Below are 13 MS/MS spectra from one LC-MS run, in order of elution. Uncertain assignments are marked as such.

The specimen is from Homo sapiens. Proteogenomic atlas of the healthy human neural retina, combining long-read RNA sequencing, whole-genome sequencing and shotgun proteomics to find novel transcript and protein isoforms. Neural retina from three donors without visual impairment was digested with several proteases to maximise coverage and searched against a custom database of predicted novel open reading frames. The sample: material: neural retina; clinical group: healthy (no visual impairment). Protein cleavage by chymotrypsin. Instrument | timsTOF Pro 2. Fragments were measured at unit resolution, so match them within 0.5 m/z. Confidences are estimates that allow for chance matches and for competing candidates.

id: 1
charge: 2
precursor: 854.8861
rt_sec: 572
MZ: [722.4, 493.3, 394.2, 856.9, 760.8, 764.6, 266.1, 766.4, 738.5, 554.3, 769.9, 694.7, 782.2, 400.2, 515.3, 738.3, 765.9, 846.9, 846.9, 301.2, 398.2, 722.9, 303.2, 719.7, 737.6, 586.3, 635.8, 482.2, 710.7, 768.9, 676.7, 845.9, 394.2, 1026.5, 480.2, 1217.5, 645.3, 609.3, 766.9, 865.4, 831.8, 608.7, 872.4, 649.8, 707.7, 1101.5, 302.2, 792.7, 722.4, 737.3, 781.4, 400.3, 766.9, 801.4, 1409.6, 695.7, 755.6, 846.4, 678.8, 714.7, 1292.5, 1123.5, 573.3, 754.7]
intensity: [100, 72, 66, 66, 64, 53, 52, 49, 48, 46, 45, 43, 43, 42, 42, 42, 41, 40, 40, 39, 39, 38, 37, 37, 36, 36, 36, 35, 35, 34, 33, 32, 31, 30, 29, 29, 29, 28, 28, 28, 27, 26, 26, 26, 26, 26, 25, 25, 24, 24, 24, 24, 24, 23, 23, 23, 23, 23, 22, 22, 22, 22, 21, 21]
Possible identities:
1. TAQVDAEEKEDVKSC(cam): 0.99
Marked peaks: 266.1: y2, 394.2: y3, 493.3: y4, 737.3: y6, 865.4: y7, 1123.5: y9, 768.9: y13^2, 301.2: b3, 400.2: b4, 515.3: b5, 586.3: b6, 1101.5: b10, 722.4: b13^2, 765.9: b14^2, 1292.5: y11-17, 845.9: p-18^2

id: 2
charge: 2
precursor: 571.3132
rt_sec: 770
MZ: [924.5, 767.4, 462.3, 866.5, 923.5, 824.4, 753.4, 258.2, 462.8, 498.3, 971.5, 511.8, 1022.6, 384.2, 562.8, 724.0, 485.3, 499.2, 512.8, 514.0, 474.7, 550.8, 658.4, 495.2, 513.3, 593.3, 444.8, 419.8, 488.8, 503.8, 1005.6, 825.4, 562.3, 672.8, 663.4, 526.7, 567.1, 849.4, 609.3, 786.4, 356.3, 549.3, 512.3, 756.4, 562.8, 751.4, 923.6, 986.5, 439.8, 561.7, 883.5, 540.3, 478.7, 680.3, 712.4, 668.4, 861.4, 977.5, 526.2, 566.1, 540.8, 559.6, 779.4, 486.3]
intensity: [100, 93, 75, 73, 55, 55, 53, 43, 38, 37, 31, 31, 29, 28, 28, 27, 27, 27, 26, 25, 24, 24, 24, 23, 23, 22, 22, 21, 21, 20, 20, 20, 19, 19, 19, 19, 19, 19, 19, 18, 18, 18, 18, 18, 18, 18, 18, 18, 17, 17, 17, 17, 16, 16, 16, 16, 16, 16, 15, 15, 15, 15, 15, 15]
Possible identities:
1. VAGKEPANVGVT: 0.99
Marked peaks: 786.4: y8, 971.5: y10, 356.3: b4, 485.3: b5, 767.4: b8, 866.5: b9, 923.5: b10, 462.3: b10^2, 1022.6: b11, 511.8: b11^2, 258.2: y3-18, 849.4: b9-17, 1005.6: b11-17, 562.3: p-18^2

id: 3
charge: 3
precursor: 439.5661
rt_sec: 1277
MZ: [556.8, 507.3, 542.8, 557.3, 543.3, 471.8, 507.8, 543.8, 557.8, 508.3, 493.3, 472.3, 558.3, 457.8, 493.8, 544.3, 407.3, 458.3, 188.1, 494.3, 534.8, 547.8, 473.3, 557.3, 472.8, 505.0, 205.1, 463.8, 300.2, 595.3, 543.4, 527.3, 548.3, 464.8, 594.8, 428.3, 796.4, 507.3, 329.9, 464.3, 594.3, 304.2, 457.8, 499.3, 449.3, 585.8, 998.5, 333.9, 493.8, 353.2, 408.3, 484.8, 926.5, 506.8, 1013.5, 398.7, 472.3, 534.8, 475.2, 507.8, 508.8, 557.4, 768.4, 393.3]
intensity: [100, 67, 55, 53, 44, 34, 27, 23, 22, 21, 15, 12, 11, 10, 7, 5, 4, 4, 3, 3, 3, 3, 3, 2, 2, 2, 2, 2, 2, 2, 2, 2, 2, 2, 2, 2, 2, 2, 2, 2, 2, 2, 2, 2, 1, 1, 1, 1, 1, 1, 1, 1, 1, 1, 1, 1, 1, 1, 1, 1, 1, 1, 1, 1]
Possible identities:
1. RLRVC(cam)QEAVW: 0.90
Marked peaks: 205.1: y1, 407.3: b6^2, 471.8: b7^2, 507.3: b8^2, 556.8: b9^2, 547.8: b9-18^2

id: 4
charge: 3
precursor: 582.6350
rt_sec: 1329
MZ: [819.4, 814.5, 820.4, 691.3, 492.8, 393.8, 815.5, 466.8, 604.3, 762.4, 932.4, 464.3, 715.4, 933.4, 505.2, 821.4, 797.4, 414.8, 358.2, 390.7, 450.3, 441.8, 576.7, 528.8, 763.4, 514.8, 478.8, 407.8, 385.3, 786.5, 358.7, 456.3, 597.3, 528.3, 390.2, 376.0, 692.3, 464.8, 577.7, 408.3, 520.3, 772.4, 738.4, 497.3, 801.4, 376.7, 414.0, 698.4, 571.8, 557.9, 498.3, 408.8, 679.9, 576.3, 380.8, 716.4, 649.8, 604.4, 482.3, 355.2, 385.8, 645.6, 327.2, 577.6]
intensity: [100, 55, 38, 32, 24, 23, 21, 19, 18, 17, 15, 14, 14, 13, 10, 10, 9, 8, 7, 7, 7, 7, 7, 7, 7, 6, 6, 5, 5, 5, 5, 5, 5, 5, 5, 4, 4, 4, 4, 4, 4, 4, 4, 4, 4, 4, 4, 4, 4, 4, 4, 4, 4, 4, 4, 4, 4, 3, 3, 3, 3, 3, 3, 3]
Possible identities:
1. KKLNCQVIGASVDSHF: 0.99
Marked peaks: 390.2: y3, 505.2: y4, 604.3: y5, 691.3: y6, 762.4: y7, 819.4: y8, 932.4: y9, 466.8: y9^2, 715.4: b6, 814.5: b7, 464.3: b8^2, 492.8: b9^2, 528.3: b10^2, 698.4: b6-17, 797.4: b7-17, 692.3: y6+i, 716.4: b6+i, 763.4: y7+i, 815.5: b7+i, 820.4: y8+i

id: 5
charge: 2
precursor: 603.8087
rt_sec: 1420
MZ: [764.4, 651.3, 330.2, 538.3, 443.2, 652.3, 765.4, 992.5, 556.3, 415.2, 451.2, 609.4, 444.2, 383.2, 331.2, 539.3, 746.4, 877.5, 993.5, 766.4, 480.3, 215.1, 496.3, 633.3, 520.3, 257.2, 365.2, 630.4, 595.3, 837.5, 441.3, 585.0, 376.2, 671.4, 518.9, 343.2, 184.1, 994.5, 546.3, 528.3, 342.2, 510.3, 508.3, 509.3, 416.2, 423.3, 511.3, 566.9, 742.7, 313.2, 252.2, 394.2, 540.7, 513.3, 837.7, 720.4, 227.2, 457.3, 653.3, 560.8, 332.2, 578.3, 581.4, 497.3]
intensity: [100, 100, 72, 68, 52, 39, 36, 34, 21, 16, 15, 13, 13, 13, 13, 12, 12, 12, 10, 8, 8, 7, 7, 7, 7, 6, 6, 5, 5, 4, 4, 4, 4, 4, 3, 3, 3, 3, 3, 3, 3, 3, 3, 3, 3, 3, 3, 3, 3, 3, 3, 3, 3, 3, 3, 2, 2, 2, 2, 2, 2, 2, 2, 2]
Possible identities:
1. DVDILISGHTH: 0.99
Marked peaks: 257.2: y2, 394.2: y3, 451.2: y4, 538.3: y5, 651.3: y6, 764.4: y7, 383.2: y7^2, 877.5: y8, 992.5: y9, 546.3: y10^2, 215.1: b2, 330.2: b3, 443.2: b4, 556.3: b5, 376.2: y3-18, 520.3: y5-18, 633.3: y6-18, 746.4: y7-18, 415.2: a4, 528.3: a5, 444.2: b4+i, 539.3: y5+i, 652.3: y6+i, 765.4: y7+i, 993.5: y9+i

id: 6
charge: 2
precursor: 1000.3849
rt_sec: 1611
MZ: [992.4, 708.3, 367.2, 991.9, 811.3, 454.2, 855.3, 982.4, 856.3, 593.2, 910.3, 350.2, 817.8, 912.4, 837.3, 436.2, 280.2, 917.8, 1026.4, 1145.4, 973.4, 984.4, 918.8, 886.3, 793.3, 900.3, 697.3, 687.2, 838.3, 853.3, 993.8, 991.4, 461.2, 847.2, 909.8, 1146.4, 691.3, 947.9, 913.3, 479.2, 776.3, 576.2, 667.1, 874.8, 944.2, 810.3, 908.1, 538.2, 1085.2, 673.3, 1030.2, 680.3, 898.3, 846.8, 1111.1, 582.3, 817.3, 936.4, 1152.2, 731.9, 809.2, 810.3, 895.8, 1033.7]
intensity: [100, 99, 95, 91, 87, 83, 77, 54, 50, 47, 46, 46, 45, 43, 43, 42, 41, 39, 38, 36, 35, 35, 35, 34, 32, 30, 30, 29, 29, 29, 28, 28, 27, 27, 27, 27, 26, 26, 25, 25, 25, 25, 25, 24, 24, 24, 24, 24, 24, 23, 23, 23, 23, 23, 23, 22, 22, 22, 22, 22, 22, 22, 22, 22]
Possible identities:
1. GGGGSYNDFGNYNN(deam)QSSNF: 0.80
2. GGGGSYNDFGNYN(deam)NQSSNF: 0.05
Marked peaks for the first candidate: 280.2: y2, 367.2: y3, 454.2: y4, 582.3: y5, 697.3: y6, 811.3: y7, 1145.4: y10, 479.2: b6, 593.2: b7, 708.3: b8, 855.3: b9, 912.4: b10, 1026.4: b11, 461.2: b6-18, 576.2: b7-17, 691.3: b8-17, 837.3: b9-18, 680.3: a8 or y6-17, 991.4: p-18^2, 856.3: b9+i, 913.3: b10+i, 1146.4: y10+i

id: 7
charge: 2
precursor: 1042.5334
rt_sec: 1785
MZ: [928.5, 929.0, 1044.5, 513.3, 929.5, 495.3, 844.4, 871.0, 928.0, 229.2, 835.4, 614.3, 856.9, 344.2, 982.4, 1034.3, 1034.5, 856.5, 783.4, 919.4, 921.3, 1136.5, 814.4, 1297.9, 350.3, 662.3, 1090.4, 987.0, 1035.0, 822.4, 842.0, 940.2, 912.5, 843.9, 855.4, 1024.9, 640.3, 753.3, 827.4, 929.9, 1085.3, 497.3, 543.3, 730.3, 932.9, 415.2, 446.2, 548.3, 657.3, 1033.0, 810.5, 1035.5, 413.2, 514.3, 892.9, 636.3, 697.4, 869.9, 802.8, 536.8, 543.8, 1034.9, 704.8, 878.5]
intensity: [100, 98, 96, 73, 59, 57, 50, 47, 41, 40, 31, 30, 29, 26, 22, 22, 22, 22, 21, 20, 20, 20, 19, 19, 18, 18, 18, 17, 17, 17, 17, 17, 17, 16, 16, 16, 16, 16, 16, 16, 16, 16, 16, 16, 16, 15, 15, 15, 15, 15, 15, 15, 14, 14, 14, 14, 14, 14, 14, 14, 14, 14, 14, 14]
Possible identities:
1. AASPSVPEPHSLTPVAQADPL: 0.90
Marked peaks: 229.2: y2, 344.2: y3, 415.2: y4, 543.3: y5, 614.3: y6, 810.5: y8, 928.0: y18^2, 513.3: b6, 835.4: b17^2, 495.3: b6-18, 514.3: b6+i

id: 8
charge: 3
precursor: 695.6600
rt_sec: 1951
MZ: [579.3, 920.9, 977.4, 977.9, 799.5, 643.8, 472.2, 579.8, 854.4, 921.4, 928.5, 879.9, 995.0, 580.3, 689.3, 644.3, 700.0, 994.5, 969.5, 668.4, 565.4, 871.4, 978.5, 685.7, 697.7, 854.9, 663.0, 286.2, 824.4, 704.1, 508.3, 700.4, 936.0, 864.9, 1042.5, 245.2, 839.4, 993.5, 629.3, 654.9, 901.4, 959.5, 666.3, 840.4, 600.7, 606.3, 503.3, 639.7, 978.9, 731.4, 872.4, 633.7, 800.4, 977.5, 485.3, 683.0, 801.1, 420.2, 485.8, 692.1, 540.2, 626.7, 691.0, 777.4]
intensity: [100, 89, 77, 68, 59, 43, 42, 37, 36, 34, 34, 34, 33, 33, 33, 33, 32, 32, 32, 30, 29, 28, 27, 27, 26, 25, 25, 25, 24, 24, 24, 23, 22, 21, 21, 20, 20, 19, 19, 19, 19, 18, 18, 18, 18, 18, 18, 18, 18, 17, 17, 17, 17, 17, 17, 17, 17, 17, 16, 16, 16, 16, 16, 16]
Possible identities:
1. VWNTHADFADECPKPELL: 0.99
Marked peaks: 245.2: y2, 799.5: y7, 928.5: y8, 993.5: y17^2, 286.2: b2, 824.4: b7, 1042.5: b9, 579.3: b10^2, 643.8: b11^2, 920.9: b16^2, 977.4: b17^2, 800.4: y7+i

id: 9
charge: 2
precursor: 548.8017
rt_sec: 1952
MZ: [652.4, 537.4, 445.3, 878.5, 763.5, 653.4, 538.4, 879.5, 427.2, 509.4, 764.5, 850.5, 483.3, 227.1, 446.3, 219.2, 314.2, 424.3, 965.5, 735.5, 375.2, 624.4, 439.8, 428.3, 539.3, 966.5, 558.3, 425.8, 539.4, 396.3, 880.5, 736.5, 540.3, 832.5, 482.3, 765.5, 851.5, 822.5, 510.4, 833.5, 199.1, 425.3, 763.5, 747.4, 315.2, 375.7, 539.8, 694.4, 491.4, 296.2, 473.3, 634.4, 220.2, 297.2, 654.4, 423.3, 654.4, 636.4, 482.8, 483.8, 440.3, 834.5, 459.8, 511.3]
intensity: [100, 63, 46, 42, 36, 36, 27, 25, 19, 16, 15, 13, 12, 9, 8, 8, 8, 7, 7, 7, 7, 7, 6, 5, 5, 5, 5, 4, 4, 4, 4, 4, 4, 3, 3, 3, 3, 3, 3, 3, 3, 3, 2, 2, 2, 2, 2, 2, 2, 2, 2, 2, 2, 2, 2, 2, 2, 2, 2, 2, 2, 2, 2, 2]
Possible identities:
1. DPRGLLPESL: 0.99
Marked peaks: 219.2: y2, 445.3: y4, 558.3: y5, 491.4: y9^2, 539.3: b5, 652.4: b6, 878.5: b8, 965.5: b9, 483.3: b9^2, 427.2: y4-18, 634.4: b6-18, 624.4: a6, 850.5: a8, 539.8: p-18^2, 446.3: y4+i, 653.4: b6+i, 879.5: b8+i, 966.5: b9+i

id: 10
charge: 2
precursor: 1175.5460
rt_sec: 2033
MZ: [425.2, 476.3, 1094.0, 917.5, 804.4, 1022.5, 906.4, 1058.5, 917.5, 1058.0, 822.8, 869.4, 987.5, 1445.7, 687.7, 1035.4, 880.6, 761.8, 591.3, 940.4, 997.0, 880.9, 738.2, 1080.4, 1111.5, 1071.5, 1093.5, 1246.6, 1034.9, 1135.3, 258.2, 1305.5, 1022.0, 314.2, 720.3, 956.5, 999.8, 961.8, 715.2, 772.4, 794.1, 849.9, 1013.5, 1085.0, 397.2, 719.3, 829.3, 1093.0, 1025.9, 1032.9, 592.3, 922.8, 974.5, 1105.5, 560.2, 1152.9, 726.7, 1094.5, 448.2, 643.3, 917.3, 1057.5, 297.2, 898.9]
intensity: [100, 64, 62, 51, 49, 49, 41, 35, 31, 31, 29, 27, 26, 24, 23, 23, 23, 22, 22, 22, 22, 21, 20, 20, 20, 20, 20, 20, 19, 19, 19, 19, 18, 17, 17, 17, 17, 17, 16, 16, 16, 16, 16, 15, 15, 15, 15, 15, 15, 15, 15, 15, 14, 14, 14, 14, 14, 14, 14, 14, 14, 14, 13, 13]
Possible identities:
1. GAPAGAPGGPALGN(deam)GVAGAGEEDPAAAF: 0.90
Marked peaks: 476.3: y5, 591.3: y6, 720.3: y7, 906.4: y9, 1105.5: y12, 297.2: b4, 425.2: b6, 804.4: b11, 917.5: b12, 974.5: b13, 956.5: b13-18, 1071.5: b14-18, 397.2: a6

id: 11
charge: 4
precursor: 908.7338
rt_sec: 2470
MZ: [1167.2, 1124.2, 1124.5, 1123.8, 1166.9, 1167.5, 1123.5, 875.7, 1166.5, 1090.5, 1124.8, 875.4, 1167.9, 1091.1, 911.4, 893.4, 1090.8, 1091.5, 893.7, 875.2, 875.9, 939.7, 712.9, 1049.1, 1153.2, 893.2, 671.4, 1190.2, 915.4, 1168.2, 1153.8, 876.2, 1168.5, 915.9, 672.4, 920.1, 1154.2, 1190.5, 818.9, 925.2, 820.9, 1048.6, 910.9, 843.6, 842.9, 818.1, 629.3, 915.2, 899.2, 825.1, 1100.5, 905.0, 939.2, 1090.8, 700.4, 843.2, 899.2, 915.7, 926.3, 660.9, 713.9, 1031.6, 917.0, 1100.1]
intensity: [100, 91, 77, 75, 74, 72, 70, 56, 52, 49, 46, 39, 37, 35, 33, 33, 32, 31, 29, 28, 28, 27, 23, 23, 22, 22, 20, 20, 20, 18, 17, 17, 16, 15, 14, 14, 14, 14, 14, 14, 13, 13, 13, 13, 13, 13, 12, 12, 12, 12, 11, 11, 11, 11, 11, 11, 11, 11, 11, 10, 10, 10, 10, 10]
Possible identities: no confident match

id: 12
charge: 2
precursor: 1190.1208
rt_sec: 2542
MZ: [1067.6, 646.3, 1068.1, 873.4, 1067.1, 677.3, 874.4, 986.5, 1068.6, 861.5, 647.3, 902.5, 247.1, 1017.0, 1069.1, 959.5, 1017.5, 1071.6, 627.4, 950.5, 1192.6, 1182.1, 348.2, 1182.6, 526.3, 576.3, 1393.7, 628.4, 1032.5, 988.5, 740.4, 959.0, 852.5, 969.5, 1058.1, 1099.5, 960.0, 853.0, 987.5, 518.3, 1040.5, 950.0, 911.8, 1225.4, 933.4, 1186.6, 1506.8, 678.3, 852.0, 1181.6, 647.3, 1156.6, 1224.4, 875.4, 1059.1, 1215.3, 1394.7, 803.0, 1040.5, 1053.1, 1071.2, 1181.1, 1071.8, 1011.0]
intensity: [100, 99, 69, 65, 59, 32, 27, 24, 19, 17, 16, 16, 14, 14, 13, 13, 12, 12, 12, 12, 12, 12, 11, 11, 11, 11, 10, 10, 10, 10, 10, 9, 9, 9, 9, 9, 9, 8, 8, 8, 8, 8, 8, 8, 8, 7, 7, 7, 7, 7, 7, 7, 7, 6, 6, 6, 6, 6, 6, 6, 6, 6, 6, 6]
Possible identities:
1. AGKNSGMPPGAAAIAVLPVTLDTPM: 0.90
Marked peaks: 247.1: y2, 348.2: y3, 576.3: y5, 677.3: y6, 873.4: y8, 986.5: y9, 1156.6: y11, 646.3: b7, 1393.7: b16, 1506.8: b17, 852.0: b19^2, 902.5: b20^2, 959.0: b21^2, 1067.1: b23^2, 969.5: y9-17, 950.5: b11-18, 1181.1: p-18^2, 1182.1: p-17^2, 647.3: b7+i, 678.3: y6+i, 874.4: y8+i, 987.5: y9+i, 1394.7: b16+i

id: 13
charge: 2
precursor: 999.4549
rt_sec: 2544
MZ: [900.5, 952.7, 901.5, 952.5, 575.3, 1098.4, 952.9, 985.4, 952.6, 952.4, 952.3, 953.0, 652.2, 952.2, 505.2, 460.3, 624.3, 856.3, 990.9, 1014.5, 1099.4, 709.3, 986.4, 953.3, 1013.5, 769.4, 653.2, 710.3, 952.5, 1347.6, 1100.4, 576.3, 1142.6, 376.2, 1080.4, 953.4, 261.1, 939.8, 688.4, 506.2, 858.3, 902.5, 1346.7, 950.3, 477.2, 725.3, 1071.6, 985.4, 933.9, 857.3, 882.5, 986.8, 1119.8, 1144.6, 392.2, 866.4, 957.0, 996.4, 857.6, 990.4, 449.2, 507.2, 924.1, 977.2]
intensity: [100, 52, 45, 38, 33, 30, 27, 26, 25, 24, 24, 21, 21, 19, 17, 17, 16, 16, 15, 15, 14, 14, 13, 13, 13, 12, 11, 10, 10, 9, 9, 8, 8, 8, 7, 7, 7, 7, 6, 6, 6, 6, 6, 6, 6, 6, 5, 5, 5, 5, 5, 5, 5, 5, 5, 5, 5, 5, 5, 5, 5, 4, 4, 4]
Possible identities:
1. MEDEFGFEIPDIDAEKL: 0.99
Marked peaks: 460.3: y4, 575.3: y5, 688.4: y6, 900.5: y8, 1013.5: y9, 1142.6: y10, 1346.7: y12, 261.1: b2, 376.2: b3, 505.2: b4, 652.2: b5, 709.3: b6, 856.3: b7, 985.4: b8, 1098.4: b9, 882.5: y8-18, 1080.4: b9-18, 477.2: a4, 624.3: a5, 990.4: p-18^2, 506.2: b4+i, 576.3: y5+i, 653.2: b5+i, 857.3: b7+i, 901.5: y8+i, 1099.4: b9+i